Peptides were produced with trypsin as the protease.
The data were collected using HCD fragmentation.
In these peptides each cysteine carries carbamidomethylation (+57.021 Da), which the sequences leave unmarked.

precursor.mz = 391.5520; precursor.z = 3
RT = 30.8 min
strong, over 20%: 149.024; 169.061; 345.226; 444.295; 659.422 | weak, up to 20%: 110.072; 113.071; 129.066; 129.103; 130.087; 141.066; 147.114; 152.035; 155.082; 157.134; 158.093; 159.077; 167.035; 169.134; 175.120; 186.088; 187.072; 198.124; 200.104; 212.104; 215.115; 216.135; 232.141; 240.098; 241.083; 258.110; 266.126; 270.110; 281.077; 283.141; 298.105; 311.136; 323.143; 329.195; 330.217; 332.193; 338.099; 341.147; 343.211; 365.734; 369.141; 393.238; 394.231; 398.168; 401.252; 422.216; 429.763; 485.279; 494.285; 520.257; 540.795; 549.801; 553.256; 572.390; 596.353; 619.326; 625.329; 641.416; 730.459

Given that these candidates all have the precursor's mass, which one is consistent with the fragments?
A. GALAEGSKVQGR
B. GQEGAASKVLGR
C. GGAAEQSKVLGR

B.

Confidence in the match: 99%
Peak identities: y1 175.120, y2 232.141, y3 345.226, y4 444.295, y5 572.390, y6 659.422, y6^2+ 330.217, y7 730.459, y7^2+ 365.734, y8^2+ 401.252, y9^2+ 429.763, y10^2+ 494.285, b2 186.088, y2-NH3 215.115, y6-H2O 641.416, y10-H2O^2+ 485.279, y11-NH3^2+ 549.801, b2-NH3 169.061, b3-NH3 298.105, a2 158.093, int GA 129.066, int AS-H2O 141.066, int AS 159.077, int EG 187.072, int SK-H2O 198.124, int GAA 200.104, int SK 216.135, int QE-H2O 240.098, int QE 258.110